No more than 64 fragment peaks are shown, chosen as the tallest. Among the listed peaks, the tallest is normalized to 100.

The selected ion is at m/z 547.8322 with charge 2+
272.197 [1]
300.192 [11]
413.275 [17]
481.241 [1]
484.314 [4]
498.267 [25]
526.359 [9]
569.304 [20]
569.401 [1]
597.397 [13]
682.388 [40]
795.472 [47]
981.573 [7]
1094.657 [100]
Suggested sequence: IK(+58.01)IIAPPER
Confidence: fair
Annotation: {"precursor+": 1094.657, "y(7)+": 795.472, "y(6)+": 682.388, "y(4)+": 498.267, "y(5)+": 569.304, "b(3)+": 413.275, "b(5)+": 597.397, "b(2)+": 300.192, "b(4)+": 526.359, "y(8)+": 981.573, "internal K(+58.01)IIA": 484.314, "a(2)+": 272.197, "y(4)-NH3+": 481.241, "a(5)+": 569.401}

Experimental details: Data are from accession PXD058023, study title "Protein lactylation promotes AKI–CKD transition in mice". Source species: Mus musculus. Experimental condition: material: kidney. The protease used was trypsin. Acquired on timsTOF Pro. Processing: isotope clusters collapsed and converted to charge 1; other peaks left as measured.